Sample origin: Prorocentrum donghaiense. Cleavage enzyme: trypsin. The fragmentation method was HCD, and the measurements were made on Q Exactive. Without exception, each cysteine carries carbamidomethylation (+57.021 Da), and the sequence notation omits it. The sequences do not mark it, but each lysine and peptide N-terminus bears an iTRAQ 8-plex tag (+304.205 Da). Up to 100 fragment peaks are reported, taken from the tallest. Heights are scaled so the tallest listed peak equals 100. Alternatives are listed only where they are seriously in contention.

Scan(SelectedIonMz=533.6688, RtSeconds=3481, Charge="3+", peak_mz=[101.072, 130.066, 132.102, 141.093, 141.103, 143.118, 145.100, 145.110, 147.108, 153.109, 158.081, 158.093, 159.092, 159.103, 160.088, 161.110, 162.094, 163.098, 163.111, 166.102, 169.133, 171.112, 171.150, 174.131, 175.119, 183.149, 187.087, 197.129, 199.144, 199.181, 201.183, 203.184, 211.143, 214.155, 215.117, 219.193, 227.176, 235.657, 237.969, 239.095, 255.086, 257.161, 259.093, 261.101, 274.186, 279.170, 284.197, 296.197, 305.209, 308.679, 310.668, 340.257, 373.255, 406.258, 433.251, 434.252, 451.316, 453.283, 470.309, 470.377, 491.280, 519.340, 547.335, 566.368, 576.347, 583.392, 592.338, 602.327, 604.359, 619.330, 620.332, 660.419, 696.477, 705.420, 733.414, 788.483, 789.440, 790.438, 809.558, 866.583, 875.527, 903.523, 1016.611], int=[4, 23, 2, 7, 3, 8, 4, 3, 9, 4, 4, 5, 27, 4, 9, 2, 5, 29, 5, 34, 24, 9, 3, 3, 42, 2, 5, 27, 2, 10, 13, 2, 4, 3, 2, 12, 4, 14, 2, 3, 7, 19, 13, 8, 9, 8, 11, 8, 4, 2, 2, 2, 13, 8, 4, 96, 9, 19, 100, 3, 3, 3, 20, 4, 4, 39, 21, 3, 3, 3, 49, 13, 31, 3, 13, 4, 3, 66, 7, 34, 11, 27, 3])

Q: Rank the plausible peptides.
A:
1) EWLGLLLPVVR 99%

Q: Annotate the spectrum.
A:
143.118 → internal-LG-CO
158.093 → y1-NH3
159.092 → W immonium
169.133 → internal-PV-CO
171.112 → internal-LG
171.150 → internal-VV-CO
175.119 → y1
183.149 → internal-LP-CO
197.129 → internal-PV
199.144 → internal-VV
199.181 → internal-LL-CO
211.143 → internal-LP
227.176 → internal-LL
235.657 → y4^2+
257.161 → y2-NH3
274.186 → y2
284.197 → internal-LGL
296.197 → internal-PVV
340.257 → internal-LLL
373.255 → y3
406.258 → a1
434.252 → b1
453.283 → y4-NH3
470.309 → y4
566.368 → y5-NH3
583.392 → y5
592.338 → a2
602.327 → b2-H2O
620.332 → b2
696.477 → y6
705.420 → a3
733.414 → b3
790.438 → b4
809.558 → y7
866.583 → y8
875.527 → a5
903.523 → b5
1016.611 → b6